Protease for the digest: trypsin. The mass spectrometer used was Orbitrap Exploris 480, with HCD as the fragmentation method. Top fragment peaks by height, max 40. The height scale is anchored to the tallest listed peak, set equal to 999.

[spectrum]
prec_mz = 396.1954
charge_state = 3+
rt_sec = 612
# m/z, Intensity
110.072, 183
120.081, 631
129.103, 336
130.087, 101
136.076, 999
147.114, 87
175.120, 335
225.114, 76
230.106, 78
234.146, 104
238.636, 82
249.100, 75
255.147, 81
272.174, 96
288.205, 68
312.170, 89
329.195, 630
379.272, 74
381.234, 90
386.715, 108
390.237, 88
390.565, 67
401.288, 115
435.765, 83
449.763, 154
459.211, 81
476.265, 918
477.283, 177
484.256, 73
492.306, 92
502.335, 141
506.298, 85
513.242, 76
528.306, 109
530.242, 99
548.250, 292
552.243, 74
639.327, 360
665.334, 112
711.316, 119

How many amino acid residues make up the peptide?
10 residues in total.

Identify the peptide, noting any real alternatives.
KNM[+15.9949]SAYFGPR, very strong

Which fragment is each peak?
imm F: 120.081
imm Y: 136.076
y1: 175.120
b4-H2O 2+: 230.106
y4 2+: 238.636
y2-NH3: 255.147
y2: 272.174
y3-NH3: 312.170
y3: 329.195
y4: 476.265
b5-CH4SO: 484.256
b5-H2O: 530.242
b5: 548.250
y5: 639.327
b6: 711.316

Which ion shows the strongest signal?
That's imm Y at m/z 136.076, in other words the immonium ion of tyrosine.

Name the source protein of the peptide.
Beta-lactamase domain protein (DEACI_2376, A0A8S0W8B6), residues 90 to 99.

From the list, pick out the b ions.
b5 and b6.